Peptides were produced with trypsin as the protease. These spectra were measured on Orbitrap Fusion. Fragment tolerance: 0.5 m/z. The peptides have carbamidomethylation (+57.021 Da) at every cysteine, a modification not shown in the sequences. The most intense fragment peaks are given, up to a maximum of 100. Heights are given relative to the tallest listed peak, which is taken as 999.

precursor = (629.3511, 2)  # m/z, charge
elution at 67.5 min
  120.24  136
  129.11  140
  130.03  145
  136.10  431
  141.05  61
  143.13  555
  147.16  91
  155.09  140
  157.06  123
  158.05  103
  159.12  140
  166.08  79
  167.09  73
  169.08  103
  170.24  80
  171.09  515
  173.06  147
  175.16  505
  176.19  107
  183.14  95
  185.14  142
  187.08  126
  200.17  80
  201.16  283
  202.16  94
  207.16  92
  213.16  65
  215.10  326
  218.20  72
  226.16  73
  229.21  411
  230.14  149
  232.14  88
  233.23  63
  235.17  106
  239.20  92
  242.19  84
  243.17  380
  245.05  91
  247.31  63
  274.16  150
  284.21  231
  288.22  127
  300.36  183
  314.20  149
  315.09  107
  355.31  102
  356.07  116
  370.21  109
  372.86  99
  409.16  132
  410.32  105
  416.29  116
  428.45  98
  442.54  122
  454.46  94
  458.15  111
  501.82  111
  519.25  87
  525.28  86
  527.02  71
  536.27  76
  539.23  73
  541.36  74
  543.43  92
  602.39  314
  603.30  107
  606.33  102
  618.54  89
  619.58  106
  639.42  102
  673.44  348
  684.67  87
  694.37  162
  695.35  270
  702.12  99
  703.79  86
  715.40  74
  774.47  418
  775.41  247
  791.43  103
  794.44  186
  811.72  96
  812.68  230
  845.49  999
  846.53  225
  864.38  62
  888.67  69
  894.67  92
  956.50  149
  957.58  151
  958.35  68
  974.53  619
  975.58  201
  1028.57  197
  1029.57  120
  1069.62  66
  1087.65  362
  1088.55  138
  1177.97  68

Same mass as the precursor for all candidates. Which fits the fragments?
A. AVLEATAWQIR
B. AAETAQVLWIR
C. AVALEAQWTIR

(A)
Ion types: b and y; matched: 11 for A, 4 for B and 8 for C.

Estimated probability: 0.99
What each peak is:
143.13,a(2)
159.12,immonium W
171.09,b(2)
175.16,y(1)
284.21,b(3)
288.22,y(2)
416.29,y(3)
602.39,y(4)
603.30,y(4)+i
673.44,y(5)
774.47,y(6)
775.41,y(6)+i
845.49,y(7)
846.53,y(7)+i
956.50,y(8)-18
974.53,y(8)
975.58,y(8)+i
1069.62,y(9)-18
1087.65,y(9)
1088.55,y(9)+i